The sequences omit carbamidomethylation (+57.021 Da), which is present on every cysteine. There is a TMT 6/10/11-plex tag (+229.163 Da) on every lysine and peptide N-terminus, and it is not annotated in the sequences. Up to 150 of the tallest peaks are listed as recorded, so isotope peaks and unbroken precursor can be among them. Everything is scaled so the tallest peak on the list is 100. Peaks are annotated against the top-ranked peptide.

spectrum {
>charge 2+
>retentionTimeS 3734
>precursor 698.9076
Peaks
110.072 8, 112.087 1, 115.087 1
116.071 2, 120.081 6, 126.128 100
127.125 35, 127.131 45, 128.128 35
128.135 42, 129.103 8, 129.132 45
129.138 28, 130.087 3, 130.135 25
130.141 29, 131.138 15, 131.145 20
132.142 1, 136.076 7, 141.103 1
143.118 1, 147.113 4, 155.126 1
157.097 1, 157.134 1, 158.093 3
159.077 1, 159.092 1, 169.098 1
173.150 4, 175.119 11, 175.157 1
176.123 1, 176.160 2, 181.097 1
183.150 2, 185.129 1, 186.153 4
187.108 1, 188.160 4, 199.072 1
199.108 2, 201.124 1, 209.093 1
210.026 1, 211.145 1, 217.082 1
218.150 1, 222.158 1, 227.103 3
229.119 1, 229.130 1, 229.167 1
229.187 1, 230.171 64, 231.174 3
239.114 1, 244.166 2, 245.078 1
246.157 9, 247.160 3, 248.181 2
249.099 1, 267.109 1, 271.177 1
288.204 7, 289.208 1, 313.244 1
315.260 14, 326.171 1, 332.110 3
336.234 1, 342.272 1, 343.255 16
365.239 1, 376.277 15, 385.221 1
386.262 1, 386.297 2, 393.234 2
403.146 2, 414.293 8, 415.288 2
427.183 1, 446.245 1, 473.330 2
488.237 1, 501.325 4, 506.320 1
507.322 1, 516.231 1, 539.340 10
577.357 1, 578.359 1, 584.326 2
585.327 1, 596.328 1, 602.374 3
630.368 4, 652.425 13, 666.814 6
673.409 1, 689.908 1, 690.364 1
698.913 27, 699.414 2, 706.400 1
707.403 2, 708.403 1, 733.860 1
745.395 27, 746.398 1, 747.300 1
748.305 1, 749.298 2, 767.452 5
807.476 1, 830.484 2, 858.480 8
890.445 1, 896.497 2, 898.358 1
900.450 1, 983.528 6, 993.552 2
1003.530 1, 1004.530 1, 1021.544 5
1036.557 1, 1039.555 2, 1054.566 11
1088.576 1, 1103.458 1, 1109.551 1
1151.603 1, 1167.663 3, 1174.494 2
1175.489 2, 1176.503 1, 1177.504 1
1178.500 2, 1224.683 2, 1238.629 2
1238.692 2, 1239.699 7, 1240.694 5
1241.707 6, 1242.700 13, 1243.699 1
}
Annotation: y1 +K 376.277 | y2 +Y 539.340 | y3 +L 652.425 | y4 +D 767.452 | y5 +E 896.497 | y6 +S 983.528 | y7 +A 1054.566 | b1 +I 343.255 | b2 +A 414.293 | b3 +S 501.325 | b4 +E 630.368 | b5 +D 745.395 | b6 +L 858.480 | b7 +Y 1021.544 | y7-H2O 1036.557 | b7-H2O 1003.530 | a1 315.260 | a2 386.297 | a3 473.330 | a4 602.374 | a6 830.484 | a7 993.552 | p-H2O++ 689.908 | p++ 698.913 | internal SED 332.110 | internal ASED 403.146 | imm. Y 136.076 | intact tag 230.171 | reporter 126.128 | reporter 127.125 | reporter 127.131 | reporter 128.128 | reporter 128.135 | reporter 129.132 | reporter 129.138 | reporter 130.135 | reporter 130.141 | reporter 131.138 | reporter 131.145 | reporter isotope 132.142 | intact tag isotope 231.174 | p++ isotope 699.414 | b5 isotope 746.398
Sequences that fit:
* IASEDLYK (confidence 0.99)
PTMs: only the fixed ones | Molecular formula: C58[13C]8H107N11[15N]2O19 | Calculated mass: 1395.8015 Da | Intensity explained: 76% | Bond coverage: 7 of 7 | Order not fixed by the main ion series: none

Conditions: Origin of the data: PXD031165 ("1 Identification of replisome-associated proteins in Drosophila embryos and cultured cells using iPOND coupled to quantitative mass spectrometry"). Sample source (organism): Drosophila melanogaster. The sample was digested using trypsin. Fragmentation: HCD.